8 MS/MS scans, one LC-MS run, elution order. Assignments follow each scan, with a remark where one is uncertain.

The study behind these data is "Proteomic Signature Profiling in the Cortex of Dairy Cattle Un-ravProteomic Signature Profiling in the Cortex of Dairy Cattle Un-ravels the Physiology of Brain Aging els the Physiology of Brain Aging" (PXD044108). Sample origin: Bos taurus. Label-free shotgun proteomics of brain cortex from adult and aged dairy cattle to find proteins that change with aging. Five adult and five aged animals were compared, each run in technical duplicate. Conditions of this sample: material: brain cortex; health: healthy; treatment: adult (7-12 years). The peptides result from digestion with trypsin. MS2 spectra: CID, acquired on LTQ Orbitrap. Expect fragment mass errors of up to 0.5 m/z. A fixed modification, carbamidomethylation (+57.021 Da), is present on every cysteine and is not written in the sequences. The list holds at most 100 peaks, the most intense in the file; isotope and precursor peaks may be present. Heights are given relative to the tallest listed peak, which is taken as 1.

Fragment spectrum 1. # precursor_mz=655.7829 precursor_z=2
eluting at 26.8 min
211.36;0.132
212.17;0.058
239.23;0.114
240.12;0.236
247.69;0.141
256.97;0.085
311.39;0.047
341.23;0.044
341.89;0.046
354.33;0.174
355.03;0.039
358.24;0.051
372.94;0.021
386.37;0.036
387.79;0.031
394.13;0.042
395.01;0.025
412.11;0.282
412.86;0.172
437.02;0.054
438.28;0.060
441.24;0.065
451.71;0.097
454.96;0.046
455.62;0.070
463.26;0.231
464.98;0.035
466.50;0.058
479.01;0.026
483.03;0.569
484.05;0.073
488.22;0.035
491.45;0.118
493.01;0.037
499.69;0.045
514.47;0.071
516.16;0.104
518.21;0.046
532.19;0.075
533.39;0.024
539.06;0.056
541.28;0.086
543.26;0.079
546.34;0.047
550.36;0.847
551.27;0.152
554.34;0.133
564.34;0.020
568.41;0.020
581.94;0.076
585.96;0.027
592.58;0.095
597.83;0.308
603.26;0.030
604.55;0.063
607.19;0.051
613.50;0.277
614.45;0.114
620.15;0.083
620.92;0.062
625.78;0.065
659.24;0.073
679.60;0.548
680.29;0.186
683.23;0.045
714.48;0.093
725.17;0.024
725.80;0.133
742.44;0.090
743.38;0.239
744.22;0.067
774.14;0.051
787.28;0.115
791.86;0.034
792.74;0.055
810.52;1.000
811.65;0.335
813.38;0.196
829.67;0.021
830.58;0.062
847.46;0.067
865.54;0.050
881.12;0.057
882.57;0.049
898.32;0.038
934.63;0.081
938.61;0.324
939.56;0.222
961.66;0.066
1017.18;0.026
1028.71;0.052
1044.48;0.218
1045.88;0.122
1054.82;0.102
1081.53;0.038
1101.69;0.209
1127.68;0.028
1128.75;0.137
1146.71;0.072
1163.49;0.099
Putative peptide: QQDGAMESSQTK with an M+1 precursor (medium, 80%); or Q(+0.98)QDGAMESSQTK (very low, 5%)
Annotation under the best match:
m/z 463.26: y4
m/z 550.36: y5
m/z 679.60: y6
m/z 810.52: y7
m/z 938.61: y9
m/z 847.46: b8
m/z 934.63: b9
m/z 1163.49: b11
m/z 358.24: y3-H2O
m/z 239.23: b2-H2O
m/z 240.12: b2-NH3
m/z 354.33: b3-H2O
m/z 412.11: b4-NH3
m/z 742.44: b7-H2O
m/z 743.38: b7-NH3
m/z 1044.48: b10-H2O
m/z 551.27: y5 isotope
m/z 744.22: b7-NH3 isotope
m/z 811.65: y7 isotope
m/z 939.56: y9 isotope

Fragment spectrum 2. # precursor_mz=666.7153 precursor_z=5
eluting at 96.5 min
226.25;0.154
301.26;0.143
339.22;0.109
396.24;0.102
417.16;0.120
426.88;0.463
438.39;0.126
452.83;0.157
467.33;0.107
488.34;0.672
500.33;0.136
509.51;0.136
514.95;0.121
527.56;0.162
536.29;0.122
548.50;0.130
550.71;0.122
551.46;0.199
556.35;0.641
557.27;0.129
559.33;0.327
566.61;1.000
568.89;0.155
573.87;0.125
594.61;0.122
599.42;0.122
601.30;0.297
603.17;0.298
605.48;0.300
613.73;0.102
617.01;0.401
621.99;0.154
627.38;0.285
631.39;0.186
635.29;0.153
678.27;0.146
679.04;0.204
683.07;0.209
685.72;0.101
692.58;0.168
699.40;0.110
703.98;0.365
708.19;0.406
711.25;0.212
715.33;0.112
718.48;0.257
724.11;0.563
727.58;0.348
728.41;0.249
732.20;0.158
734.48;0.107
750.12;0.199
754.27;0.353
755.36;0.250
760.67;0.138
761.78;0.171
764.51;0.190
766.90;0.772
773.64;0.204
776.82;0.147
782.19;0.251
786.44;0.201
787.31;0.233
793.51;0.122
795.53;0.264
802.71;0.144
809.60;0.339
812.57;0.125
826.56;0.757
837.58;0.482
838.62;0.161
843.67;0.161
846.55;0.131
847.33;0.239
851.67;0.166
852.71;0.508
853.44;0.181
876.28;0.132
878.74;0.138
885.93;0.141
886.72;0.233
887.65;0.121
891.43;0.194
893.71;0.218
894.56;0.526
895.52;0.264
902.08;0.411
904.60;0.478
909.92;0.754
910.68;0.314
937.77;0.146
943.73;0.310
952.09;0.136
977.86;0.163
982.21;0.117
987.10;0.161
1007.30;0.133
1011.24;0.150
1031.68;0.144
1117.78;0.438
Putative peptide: APESDTGDEEQDQERDAVFLKDN(+0.98)HLAIER with an M+1 precursor (low, 55%); or APESDTGDEEQDQERDAVFLKDNHLAIER with an M+2 precursor (very low, 25%); or APESDTGDEEQ(+0.98)DQERDAVFLKDNHLAIER with an M+1 precursor (very low, 5%)
Either deamidation, or the instrument picked a heavier isotope.
Annotation under the best match:
m/z 417.16: y3
m/z 488.34: y4
m/z 853.44: y7
m/z 605.48: y10++
m/z 724.11: y18+++
m/z 500.33: b5
m/z 902.08: b16++
m/z 987.10: b18++
m/z 601.30: y5 or b6

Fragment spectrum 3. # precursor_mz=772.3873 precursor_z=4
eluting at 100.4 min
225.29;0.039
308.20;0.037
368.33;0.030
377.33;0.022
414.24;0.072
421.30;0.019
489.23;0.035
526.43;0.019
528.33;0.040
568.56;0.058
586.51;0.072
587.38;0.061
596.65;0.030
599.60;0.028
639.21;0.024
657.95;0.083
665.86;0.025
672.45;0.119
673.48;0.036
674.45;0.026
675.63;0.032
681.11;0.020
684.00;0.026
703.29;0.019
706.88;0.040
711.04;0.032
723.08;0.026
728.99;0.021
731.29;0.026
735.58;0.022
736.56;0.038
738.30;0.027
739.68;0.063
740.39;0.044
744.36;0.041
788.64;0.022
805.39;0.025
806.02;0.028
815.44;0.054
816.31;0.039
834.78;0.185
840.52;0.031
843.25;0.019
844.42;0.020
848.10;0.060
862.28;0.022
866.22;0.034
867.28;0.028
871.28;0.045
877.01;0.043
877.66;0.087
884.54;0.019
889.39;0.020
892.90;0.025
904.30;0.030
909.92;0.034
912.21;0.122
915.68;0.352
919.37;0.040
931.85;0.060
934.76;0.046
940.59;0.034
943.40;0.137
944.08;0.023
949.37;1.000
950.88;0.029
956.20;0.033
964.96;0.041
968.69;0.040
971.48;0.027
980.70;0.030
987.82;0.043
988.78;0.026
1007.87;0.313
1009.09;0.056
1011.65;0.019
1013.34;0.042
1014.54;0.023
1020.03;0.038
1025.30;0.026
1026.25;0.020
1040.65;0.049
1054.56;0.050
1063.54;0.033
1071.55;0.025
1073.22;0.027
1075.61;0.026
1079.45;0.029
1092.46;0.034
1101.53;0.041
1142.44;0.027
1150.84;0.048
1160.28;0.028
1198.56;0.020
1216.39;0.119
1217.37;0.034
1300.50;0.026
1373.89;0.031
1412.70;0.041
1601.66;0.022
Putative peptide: LQTDQAEASKPTWGTQGDFSTTHALPAVK with an M+1 precursor (low, 60%); or LQTDQ(+0.98)AEASKPTWGTQGDFSTTHALPAVK (very low, 10%); or LQ(+0.98)TDQAEASKPTWGTQGDFSTTHALPAVK (very low, 10%)
Annotation under the best match:
m/z 414.24: y4
m/z 735.58: y7
m/z 736.56: y14++
m/z 815.44: y16++
m/z 1007.87: y19++
m/z 1071.55: y20++
m/z 1054.56: b10-H2O
m/z 672.45: y13++ or y19+++

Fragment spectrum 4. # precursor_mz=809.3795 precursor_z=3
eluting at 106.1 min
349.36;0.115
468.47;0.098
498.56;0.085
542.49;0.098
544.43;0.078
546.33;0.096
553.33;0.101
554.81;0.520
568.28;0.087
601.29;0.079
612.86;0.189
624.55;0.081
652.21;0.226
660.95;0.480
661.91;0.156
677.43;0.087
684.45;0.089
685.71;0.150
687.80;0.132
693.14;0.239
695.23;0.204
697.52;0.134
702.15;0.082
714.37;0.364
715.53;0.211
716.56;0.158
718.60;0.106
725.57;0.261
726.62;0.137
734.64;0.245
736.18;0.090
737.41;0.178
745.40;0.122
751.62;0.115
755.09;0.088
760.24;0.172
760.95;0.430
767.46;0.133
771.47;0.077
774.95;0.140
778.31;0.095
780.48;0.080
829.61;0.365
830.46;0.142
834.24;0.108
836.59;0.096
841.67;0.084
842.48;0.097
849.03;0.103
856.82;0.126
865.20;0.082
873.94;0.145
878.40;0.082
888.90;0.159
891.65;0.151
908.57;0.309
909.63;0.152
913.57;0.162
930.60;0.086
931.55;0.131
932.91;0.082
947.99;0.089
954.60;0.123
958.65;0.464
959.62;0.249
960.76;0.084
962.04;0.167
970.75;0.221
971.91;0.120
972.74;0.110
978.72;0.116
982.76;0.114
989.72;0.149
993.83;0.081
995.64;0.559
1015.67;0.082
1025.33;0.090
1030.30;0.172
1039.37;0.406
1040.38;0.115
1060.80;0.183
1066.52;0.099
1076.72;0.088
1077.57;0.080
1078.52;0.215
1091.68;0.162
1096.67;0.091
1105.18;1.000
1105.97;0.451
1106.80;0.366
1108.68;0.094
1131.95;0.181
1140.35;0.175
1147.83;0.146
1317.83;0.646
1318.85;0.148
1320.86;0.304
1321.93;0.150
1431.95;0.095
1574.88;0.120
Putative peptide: LR(+0.98)FPAEDEFPDLSGHNNHMAK (very low, 20%); or LRFPAEDEFPDLSGHNN(+0.98)HMAK (very low, 15%); or LRFPAEDEFPDLSGHNNHMAK with an M+1 precursor (very low, 10%)
Annotation under the best match:
m/z 349.36: y3
m/z 714.37: y6
m/z 908.57: y8
m/z 995.64: y9
m/z 1108.68: y10
m/z 554.81: y10++
m/z 1320.86: y12
m/z 660.95: y12++
m/z 734.64: y13++
m/z 771.47: y20+++
m/z 760.24: b13++
m/z 1039.37: b18++
m/z 1105.18: b19++
m/z 760.95: b20+++
m/z 1091.68: y10-NH3
m/z 931.55: a8
m/z 697.52: b6-H2O or y6-NH3
m/z 909.63: y8 isotope
m/z 1321.93: y12 isotope

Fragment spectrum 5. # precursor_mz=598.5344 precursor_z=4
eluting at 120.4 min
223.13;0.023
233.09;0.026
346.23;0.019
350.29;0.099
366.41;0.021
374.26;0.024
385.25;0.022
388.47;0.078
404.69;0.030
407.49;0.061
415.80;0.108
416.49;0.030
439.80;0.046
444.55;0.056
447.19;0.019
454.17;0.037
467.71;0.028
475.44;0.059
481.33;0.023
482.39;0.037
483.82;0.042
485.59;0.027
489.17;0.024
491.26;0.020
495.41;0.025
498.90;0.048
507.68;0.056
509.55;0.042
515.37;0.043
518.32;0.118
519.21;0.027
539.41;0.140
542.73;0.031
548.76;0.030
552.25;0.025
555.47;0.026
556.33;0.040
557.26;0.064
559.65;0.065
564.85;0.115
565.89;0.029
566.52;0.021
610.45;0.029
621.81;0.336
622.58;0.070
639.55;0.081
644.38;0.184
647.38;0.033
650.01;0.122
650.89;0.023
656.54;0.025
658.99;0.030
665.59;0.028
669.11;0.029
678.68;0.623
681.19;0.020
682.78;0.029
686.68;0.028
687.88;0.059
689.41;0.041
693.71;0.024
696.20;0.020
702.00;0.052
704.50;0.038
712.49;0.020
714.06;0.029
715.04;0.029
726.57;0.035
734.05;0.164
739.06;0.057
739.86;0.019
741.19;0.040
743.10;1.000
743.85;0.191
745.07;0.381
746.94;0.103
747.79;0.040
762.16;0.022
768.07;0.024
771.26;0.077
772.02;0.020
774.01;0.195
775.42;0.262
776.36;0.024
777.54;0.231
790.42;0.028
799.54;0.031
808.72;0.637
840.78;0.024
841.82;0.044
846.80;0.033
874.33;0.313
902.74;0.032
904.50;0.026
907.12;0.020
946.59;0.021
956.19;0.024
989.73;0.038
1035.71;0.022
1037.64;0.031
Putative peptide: ASERAEMMELNDRFASYIEK with an M+1 precursor (medium, 75%); or ASERAEMMELN(+0.98)DRFASYIEK (very low, 15%)
Annotation under the best match:
m/z 639.55: y5
m/z 564.85: y9++
m/z 621.81: y10++
m/z 678.68: y11++
m/z 743.10: y12++
m/z 808.72: y13++
m/z 539.41: y13+++
m/z 874.33: y14++
m/z 650.01: y16+++
m/z 745.07: y18+++
m/z 774.01: y19+++
m/z 515.37: b5
m/z 644.38: b6
m/z 775.42: b7
m/z 518.32: b9++
m/z 734.05: y12-H2O++
m/z 776.36: b7 isotope

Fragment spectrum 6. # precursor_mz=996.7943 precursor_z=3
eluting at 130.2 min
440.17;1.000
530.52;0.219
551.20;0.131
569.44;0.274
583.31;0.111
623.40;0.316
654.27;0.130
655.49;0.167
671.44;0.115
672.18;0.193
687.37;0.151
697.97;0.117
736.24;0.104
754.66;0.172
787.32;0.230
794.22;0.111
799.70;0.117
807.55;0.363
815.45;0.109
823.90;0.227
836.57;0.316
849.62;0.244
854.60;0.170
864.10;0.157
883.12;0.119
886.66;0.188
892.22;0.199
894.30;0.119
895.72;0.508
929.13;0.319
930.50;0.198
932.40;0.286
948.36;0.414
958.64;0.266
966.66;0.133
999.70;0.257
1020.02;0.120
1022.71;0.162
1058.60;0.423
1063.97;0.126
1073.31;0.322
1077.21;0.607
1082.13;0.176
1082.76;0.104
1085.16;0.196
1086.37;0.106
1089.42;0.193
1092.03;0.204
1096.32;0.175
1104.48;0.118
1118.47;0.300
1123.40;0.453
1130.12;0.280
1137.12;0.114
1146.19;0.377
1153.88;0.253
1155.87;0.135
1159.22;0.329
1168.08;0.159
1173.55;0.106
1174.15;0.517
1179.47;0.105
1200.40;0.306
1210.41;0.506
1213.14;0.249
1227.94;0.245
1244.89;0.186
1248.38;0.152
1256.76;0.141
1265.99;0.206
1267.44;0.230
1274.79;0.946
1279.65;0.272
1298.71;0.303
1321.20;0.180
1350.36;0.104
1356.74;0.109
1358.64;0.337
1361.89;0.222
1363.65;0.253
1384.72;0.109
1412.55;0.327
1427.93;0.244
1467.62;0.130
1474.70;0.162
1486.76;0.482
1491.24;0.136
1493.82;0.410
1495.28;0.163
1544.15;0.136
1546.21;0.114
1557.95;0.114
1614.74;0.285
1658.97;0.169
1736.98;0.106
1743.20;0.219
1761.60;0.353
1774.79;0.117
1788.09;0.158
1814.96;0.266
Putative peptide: DQGEAGLEEEPFALGAEASNFQQEPAPR with an M+1 precursor (fairly high, 85%)
Modifications: none; Chemical formula: C128H191N35O48; Theoretical neutral mass: 2986.3581 Da; Intensity explained: 29%
Annotation:
m/z 440.17: y4
m/z 569.44: y5
m/z 1173.55: y10
m/z 1159.22: y21++
m/z 1279.65: y24++
m/z 671.44: b7
m/z 1058.60: b10
m/z 1486.76: b14
m/z 1814.96: b18
m/z 1082.13: b21++
m/z 1146.19: b22++
m/z 1210.41: b23++
m/z 1274.79: b24++
m/z 1358.64: b26++
m/z 551.20: y5-H2O
m/z 654.27: b7-NH3
m/z 1073.31: b21-H2O++
m/z 1137.12: b22-H2O++
m/z 687.37: y12++ or b13++
m/z 1614.74: y15 or b16

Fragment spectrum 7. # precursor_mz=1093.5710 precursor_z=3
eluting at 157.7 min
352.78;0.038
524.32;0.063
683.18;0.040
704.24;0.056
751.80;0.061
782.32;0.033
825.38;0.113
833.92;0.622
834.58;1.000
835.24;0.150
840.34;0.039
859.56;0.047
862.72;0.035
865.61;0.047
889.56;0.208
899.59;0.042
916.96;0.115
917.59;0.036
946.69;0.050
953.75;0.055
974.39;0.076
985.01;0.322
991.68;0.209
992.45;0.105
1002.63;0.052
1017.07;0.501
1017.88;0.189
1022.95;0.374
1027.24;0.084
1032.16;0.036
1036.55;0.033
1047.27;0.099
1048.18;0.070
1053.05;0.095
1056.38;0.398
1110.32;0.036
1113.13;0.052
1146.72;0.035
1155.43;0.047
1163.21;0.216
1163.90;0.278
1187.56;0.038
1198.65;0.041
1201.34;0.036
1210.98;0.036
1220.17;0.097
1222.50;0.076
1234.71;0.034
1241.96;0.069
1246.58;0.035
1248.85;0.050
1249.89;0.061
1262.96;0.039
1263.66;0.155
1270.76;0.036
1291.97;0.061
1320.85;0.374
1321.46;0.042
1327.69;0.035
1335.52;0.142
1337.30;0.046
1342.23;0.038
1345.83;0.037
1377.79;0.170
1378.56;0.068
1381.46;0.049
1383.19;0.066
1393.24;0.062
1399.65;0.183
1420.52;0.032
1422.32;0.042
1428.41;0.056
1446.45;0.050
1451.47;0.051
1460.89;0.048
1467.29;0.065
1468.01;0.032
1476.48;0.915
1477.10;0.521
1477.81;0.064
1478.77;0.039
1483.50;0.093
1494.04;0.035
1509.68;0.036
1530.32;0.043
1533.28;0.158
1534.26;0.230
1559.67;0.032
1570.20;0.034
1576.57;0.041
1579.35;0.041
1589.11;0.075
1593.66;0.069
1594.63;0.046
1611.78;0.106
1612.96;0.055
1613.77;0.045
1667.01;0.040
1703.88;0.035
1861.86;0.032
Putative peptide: IVNPTLDSLTLEWEPPSHPN(+0.98)GILTEYTLK (low, 55%)
Annotation:
m/z 524.32: y4
m/z 834.58: y15++
m/z 1056.38: y18++
m/z 1163.90: y20++
m/z 1220.17: y21++
m/z 1320.85: y23++
m/z 1377.79: y24++
m/z 1428.41: y25++
m/z 1476.48: y26++
m/z 985.01: y26+++
m/z 1534.26: y27++
m/z 1022.95: y27+++
m/z 840.34: b8
m/z 1611.78: b14
m/z 825.38: y15-H2O++
m/z 1017.07: y27-H2O+++
m/z 1036.55: b10-H2O
m/z 1612.96: b14 isotope

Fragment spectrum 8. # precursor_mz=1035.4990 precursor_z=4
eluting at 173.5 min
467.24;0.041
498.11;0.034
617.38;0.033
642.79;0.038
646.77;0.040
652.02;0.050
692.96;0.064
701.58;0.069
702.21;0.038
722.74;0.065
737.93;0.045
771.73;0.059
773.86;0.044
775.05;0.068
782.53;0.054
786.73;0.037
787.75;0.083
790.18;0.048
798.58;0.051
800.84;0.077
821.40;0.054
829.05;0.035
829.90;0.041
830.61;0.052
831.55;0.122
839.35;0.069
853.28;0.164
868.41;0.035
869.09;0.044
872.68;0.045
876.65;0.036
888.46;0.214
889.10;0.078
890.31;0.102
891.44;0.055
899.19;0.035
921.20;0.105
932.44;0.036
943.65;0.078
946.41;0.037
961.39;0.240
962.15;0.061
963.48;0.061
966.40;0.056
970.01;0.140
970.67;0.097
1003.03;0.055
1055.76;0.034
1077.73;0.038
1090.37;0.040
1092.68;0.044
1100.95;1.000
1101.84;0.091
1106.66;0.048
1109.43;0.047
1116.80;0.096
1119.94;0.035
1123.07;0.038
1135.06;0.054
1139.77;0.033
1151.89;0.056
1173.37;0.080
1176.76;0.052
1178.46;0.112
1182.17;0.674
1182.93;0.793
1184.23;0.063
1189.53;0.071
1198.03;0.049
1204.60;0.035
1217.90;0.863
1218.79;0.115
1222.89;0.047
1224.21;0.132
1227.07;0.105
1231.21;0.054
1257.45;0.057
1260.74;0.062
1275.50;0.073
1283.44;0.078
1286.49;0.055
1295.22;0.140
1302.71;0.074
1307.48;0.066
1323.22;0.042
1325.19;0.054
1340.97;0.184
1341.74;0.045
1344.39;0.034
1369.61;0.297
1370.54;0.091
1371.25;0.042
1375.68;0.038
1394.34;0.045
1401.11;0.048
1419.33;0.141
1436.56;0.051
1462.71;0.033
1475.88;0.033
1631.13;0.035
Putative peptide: WGLLPVSHDALLVGDMAYYDFN(+0.98)GEMEQEADRINLQK (low, 55%); or WGLLPVSHDALLVGDMAYYDFNGEMEQ(+0.98)EADRINLQK (very low, 10%); or WGLLPVSHDALLVGDMAYYDFNGEMEQEADRIN(+0.98)LQK (very low, 10%); or WGLLPVSHDALLVGDMAYYDFNGEMEQEADRINLQ(+0.98)K (very low, 5%)
The peaks do not settle the modification site.
Annotation under the best match:
m/z 1100.95: y18++
m/z 1217.90: y20++
m/z 1340.97: y22++
m/z 1369.61: y23++
m/z 1419.33: y24++
m/z 1224.21: y32+++
m/z 890.31: b8
m/z 1189.53: b11
m/z 1302.71: b12
m/z 787.75: b15++
m/z 853.28: b16++
m/z 970.01: b18++
m/z 888.46: b17++ or y15++
m/z 1182.17: y19++ or b21++
m/z 891.44: b8 isotope